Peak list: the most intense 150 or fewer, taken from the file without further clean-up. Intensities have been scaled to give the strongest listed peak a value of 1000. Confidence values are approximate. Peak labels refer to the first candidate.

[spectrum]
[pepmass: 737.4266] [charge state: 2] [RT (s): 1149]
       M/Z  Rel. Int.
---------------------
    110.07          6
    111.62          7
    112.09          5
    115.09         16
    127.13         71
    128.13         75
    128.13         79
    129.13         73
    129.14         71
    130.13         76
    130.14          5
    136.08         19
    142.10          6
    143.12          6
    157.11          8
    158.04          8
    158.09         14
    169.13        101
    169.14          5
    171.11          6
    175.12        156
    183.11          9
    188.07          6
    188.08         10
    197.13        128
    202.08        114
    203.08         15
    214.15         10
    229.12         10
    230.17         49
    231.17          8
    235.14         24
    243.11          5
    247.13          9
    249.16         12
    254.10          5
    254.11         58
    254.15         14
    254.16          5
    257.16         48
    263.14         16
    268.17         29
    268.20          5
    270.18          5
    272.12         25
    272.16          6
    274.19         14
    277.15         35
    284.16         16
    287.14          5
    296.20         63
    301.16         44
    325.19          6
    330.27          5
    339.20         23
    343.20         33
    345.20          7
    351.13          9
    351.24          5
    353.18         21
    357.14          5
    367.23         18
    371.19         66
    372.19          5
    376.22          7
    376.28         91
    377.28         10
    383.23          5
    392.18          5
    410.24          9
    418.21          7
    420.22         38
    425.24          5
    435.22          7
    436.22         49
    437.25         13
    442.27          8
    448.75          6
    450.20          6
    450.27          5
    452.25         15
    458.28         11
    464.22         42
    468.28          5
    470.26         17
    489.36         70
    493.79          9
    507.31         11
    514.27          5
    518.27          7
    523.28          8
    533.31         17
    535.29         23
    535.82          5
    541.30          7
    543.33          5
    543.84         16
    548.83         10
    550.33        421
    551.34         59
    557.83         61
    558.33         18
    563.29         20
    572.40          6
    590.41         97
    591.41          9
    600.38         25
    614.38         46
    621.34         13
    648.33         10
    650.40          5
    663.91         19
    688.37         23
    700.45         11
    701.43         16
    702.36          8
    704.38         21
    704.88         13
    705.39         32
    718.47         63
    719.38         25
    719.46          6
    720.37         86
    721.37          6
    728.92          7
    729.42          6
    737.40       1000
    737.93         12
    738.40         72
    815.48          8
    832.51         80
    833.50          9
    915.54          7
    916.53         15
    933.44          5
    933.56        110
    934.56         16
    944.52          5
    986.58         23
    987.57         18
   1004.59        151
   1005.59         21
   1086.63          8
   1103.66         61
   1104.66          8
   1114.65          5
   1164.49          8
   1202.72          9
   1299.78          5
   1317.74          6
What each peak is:
- y1, 376.28
- y2, 489.36
- y3, 590.41
- y4, 718.47
- y5, 832.51
- y6, 933.56
- y7, 1004.59
- y8, 1103.66
- y9, 1202.72
- y10, 1299.78
- y10^2, 650.40
- b3, 272.12
- b4, 371.19
- b5, 470.26
- b6, 541.30
- y3-18, 572.40
- y4-18, 700.45
- y4-17, 701.43
- y5-17, 815.48
- y6-18, 915.54
- y6-17, 916.53
- y6-18^2, 458.28
- y7-18, 986.58
- y7-17, 987.57
- y7-18^2, 493.79
- y8-17, 1086.63
- y8-18^2, 543.33
- b3-18, 254.11
- b4-18, 353.18
- b5-18, 452.25
- b6-18, 523.28
- a4, 343.20
- a5, 442.27
- internal VAT-18, 254.15
- internal VVA, 270.18
- internal VAT, 272.16
- internal SPV, 284.16
- internal PVV, 296.20
- internal PVVA, 367.23
- internal SPVV, 383.23
- internal PVVAT, 468.28
- cleaved tag, 230.17
- tag reporter, 127.13
- tag reporter, 128.13
- tag reporter, 128.13
- tag reporter, 129.13
- tag reporter, 129.14
- tag reporter, 130.13
- tag reporter, 130.14
- cleaved tag iso1, 231.17
- b4 iso1, 372.19
- y1 iso1, 377.28
- y3 iso1, 591.41
- y5 iso1, 833.50
- y6 iso1, 934.56
- y7 iso1, 1005.59
- y8 iso1, 1104.66
Leading candidate: SSPVVATNQTLK(tmt)
Match probability: 0.99
Close rivals: none close
Modified residues: a TMT 6/10/11-plex tag on K12; Formula: C61[13C]4H113N16[15N]O21; Precursor mass error: -1.0 ppm; Bond coverage: 10 of 11; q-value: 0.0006; Order taken from the database: none

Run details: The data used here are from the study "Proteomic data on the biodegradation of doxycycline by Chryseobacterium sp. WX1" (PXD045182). Sample origin: Chryseobacterium sp. P567. Sample conditions: strain: WX1; material: cells; time: 24 h; medium: doxycycline degradation medium. Cleaved with trypsin. The spectra come from Orbitrap Exploris 480, and fragmentation was by HCD.